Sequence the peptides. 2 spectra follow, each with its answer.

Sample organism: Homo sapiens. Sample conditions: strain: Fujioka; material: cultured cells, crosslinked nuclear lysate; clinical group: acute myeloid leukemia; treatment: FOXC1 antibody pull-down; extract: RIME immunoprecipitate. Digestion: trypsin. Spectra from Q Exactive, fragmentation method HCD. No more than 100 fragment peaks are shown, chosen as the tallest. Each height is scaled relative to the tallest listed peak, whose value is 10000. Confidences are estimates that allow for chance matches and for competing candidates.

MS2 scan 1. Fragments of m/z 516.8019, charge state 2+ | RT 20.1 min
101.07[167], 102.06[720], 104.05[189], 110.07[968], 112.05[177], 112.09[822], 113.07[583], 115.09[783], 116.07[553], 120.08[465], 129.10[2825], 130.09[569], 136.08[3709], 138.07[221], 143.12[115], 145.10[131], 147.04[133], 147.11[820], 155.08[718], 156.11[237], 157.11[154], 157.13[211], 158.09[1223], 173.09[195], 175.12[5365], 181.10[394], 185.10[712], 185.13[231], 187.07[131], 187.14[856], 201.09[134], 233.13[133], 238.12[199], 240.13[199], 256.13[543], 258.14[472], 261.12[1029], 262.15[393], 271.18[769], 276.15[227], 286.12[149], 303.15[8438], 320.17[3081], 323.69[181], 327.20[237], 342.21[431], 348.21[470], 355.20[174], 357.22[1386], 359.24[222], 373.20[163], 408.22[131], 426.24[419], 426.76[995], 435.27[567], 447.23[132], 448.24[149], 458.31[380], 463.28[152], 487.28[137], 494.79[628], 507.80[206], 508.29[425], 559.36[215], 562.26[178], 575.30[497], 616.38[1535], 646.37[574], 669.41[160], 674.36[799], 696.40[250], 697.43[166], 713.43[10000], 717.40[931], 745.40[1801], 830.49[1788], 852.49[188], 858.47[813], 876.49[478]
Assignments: 175.12 y1, 359.24 y3, 458.31 y4, 559.36 y5, 616.38 y6, 713.43 y7, 357.22 y7++, 435.27 y8++, 320.17 b2, 575.30 b5, 674.36 b6, 745.40 b7, 373.20 b7++, 157.11 y1-H2O, 158.09 y1-NH3, 271.18 y2-NH3, 342.21 y3-NH3, 696.40 y7-NH3, 348.21 y7-H2O++, 426.76 y8-NH3++, 303.15 b2-NH3, 646.37 a6, 717.40 a7, 507.80 p-H2O++, 508.29 p-NH3++, 155.08 internal PG, 157.13 internal AL-CO, 185.13 internal AL, 238.12 internal PGT-H2O, 240.13 internal GTV-H2O, 256.13 internal PGT, 258.14 internal GTV, 355.20 internal PGTV, 426.24 internal PGTVA, 112.09 imm(R-NH3), 136.08 imm(Y)
Shortlist: {"YRPGTVALR": "near certain, 99%"}
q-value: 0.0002; Order not shown by the fragments: none

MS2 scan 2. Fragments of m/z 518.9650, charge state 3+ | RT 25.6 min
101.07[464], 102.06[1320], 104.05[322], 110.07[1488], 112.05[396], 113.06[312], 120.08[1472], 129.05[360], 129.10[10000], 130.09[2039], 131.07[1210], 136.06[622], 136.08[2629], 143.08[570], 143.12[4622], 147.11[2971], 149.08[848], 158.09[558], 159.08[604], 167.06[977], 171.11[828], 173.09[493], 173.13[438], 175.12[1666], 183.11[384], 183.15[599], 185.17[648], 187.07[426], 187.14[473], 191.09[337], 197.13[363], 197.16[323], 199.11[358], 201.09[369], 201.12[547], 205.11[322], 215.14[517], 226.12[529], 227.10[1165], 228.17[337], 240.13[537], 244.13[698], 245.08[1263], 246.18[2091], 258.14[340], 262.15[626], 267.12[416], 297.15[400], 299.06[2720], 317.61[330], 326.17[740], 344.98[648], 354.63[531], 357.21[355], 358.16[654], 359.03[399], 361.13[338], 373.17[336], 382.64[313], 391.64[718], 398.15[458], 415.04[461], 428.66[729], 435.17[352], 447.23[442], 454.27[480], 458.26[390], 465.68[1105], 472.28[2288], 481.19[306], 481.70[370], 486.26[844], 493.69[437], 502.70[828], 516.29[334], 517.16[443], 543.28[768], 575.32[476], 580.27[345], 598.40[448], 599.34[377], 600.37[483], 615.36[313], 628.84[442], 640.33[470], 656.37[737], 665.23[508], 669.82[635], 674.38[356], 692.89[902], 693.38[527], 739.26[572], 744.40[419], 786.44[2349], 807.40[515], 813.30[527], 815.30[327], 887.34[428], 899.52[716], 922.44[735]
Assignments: 147.11 y1, 246.18 y2, 472.28 y4, 600.37 y5, 786.44 y7, 899.52 y8, 628.84 y11++, 692.89 y12++, 171.11 b2, 543.28 b5, 656.37 b6, 129.10 y1-H2O, 130.09 y1-NH3, 228.17 y2-H2O, 357.21 y3-H2O, 454.27 y4-H2O, 199.11 b4-NH3++, 143.12 a2, 326.17 internal PEV, 358.16 internal DEL, 373.17 internal KDE, 486.26 internal KDEL, 102.06 imm(E)
Shortlist: {"AVKDELLGEKPEVK": "near certain, 99%"}
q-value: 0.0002; Order not shown by the fragments: A1-V2, D4-E5, G8-E9, P11-E12